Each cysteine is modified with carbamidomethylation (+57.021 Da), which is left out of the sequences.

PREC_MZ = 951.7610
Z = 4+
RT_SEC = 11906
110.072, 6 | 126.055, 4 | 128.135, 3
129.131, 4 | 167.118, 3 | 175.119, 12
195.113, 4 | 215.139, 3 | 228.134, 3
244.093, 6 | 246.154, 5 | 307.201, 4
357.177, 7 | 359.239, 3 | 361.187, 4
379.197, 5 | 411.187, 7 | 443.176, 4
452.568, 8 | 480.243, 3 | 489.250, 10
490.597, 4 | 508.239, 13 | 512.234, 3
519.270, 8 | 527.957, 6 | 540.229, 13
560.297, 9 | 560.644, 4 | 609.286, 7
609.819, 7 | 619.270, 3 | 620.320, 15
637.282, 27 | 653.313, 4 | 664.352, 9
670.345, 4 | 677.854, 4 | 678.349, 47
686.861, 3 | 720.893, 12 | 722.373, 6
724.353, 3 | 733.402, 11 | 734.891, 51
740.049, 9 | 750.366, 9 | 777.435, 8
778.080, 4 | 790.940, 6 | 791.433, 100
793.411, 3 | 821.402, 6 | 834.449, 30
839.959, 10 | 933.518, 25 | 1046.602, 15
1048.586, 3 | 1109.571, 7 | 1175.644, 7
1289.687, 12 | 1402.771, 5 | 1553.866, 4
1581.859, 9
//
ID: TKSGN(+0.98)TFRPEVHLLPPPSEELALNELVTLTCLAR
Conf.: 0.99
Mods: deamidation on N5
Chemical formula: C168H275N45O53S
Monoisotopic mass: 3802.9928 Da
Precursor neutral mass: 3803.015 Da
Order not shown by the fragments: T1-V11, P16-E20, L21-A22
Explained peaks:
m/z 110.072: imm H
m/z 167.118: int(PP-28)
m/z 175.119: y1
m/z 195.113: int(PP)
m/z 215.139: int(TL)
m/z 228.134: int(LN)
m/z 244.093: int(NE)
m/z 246.154: y2
m/z 357.177: b4-17
m/z 359.239: y3
m/z 379.197: int(PPPS)
m/z 411.187: int(PPSE)
m/z 443.176: int(PSEE)
m/z 452.568: b12^3
m/z 508.239: int(PPPSE)
m/z 519.270: y4
m/z 527.957: b14^3
m/z 540.229: int(PPSEE)
m/z 560.297: b15^3
m/z 609.819: b11^2
m/z 620.320: y5
m/z 637.282: int(PPPSEE)
m/z 653.313: int(PPSEEL)
m/z 678.349: b12^2
m/z 733.402: y6
m/z 734.891: b13^2
m/z 740.049: b20^3
m/z 791.433: b14^2
m/z 834.449: y7
m/z 839.959: b15^2
m/z 933.518: y8
m/z 1046.602: y9
m/z 1109.571: b20^2
m/z 1175.644: y10
m/z 1289.687: y11
m/z 1402.771: y12
m/z 1581.859: b14

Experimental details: Organism: Homo sapiens. Sample details: material: induced sputum supernatant. Frag. method: HCD.